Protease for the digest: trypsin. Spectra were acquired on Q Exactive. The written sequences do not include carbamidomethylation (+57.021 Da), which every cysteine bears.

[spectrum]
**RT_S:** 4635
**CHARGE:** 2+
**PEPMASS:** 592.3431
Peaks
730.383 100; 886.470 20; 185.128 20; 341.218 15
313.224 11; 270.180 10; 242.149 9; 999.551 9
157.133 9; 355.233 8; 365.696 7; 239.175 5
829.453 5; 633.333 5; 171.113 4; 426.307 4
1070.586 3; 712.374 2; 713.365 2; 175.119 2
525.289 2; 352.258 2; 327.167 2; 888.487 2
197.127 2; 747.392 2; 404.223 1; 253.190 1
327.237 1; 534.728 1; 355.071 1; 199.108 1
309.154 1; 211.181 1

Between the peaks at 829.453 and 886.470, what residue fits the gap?
gap=57.017; residue=glycine (G); residue mass=57.021

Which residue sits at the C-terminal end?
Arginine, R.

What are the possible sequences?
IALGVPTQSAAR
Certainty: very strong, 99%
Runners-up: n/a

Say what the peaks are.
a2 at 157.13, internal LG at 171.11, y1 at 175.12, b2 at 185.13, internal VP at 197.13, internal PT at 199.11, internal ALG at 242.15, internal LGV at 270.18, internal PTQ-H2O at 309.15, internal PTQ at 327.17, a4 at 327.24, internal ALGV at 341.22, b4 at 355.23, y7²⁺ at 365.70, y4 at 404.22, y6 at 633.33, y7-H2O at 712.37, y7-NH3 at 713.37, y7 at 730.38, y8 at 829.45, y9 at 886.47, y10 at 999.55, y11 at 1070.59

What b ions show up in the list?
b2 and b4.

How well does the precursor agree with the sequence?
We calculate m/z 592.3433, so the error is -0.4 ppm.

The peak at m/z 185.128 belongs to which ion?
The peak at m/z 185.128 is assigned to b2, which represents the first 2 residues (IA), charge 1+.

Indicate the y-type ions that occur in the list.
y1, y4, y6, y7, y8, y9, y10 and y11.